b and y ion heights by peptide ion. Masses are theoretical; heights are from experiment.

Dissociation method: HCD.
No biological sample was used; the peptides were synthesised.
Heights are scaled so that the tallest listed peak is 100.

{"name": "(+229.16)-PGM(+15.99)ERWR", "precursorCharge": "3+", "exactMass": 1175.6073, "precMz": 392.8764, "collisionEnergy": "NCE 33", "mz": [175.12,259.15,323.67,361.20,384.24,408.72,531.28], "intensity": [54,35,24,48,100,24,8], "ion": ["y1+","y3++","y4++","y2+","b2+","b5++","b3+"]}

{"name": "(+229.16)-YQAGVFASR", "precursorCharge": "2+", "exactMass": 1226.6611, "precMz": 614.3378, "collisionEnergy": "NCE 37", "mz": [175.12,262.15,333.19,393.23,480.26,521.29,579.32,592.33,636.35,649.35,707.38,748.42,835.44,895.49,966.52,1053.56], "intensity": [48,6,5,25,9,25,3,16,17,73,24,100,41,48,17,23], "ion": ["y1+","y2+","y3+","b1+","y4+","b2+","y5+","b3+","y6+","b4+","y7+","b5+","y8+","b6+","b7+","b8+"]}

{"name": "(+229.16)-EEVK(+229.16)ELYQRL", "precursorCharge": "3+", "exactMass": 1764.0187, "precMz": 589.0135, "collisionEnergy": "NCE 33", "mz": [132.10,288.20,359.21,416.26,472.79,488.26,537.32,579.32,587.32,593.86,639.39,675.39,692.41,703.91,739.42,821.45], "intensity": [5,4,14,4,19,19,100,15,6,99,31,61,15,19,41,4], "ion": ["y1+","y2+","b1+","y3+","b4++","b2+","b5++","y4+","b3+","b6++","y8++","b7++","y5+","y9++","b8++","y6+"]}

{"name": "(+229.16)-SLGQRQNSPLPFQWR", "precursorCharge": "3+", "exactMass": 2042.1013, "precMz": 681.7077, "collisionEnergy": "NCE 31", "mz": [175.12,245.13,317.20,361.20,367.19,386.24,430.29,450.27,487.31,489.26,507.29,515.78,550.80,599.33,615.37,636.33,655.87,704.40,733.38,771.47,777.93,807.42,841.96,846.46,863.96,935.00,943.51,1030.55,1100.60,1144.59,1272.65,1310.74], "intensity": [24,2,7,4,7,22,7,5,4,3,9,1,25,4,9,2,56,5,36,1,19,7,39,4,10,14,100,10,1,7,7,3], "ion": ["y1+","y3++","b1+","y2+","y5++","b5++","b2+","b6++","b3+","y3+","b7++","y8++","b8++","b9++","b4+","y4+","b10++","b11++","y5+","b5+","b12++","y13++","b13++","y6+","y14++","b14++","y7+","y8+","b8+","y9+","y10+","b10+"]}

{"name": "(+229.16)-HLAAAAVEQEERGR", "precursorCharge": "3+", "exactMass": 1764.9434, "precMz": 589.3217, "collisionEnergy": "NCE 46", "mz": [175.12,184.12,194.62,232.14,240.66,259.15,276.18,311.70,323.67,347.22,367.23,382.73,387.70,388.24,452.22,480.31,501.75,517.28,537.27,551.35,572.79,608.31,622.39,643.83,646.33,693.42,700.37,764.46,774.39,863.53,903.43,1002.50,1073.53], "intensity": [48,13,16,35,27,17,70,95,2,37,100,5,12,10,4,43,3,9,3,44,3,6,48,7,4,42,9,28,6,3,5,4,3], "ion": ["y1+","b1++","y3++","y2+","b2++","y4++","b3++","b4++","y5++","b5++","b1+","b6++","y6++","y3+","y7++","b2+","y8++","y4+","y9++","b3+","y10++","y11++","b4+","y12++","y5+","b5+","y13++","b6+","y6+","b7+","y7+","y8+","y9+"]}

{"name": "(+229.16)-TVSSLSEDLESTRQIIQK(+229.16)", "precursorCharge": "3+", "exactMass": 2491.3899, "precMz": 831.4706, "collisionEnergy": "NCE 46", "mz": [331.22,376.28,430.29,504.33,517.32,601.87,604.35,617.42,717.43,730.50,804.47,858.56,1048.54,1161.62], "intensity": [100,59,43,38,37,5,50,27,24,9,12,6,28,4], "ion": ["b1+","y1+","b2+","y2+","b3+","y8++","b4+","y3+","b5+","y4+","b6+","y5+","b8+","b9+"]}

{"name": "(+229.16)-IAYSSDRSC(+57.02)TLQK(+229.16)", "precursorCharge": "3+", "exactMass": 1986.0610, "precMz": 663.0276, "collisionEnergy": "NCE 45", "mz": [343.25,376.28,414.29,504.33,561.32,577.35,617.42,662.35,664.39,718.47,751.42,787.40,822.91,866.45,878.50,965.53], "intensity": [78,100,80,65,23,55,26,13,31,21,14,6,11,41,13,30], "ion": ["b1+","y1+","b2+","y2+","y7++","b3+","y3+","y9++","b4+","y4+","b5+","y11++","y12++","b6+","y5+","y6+"]}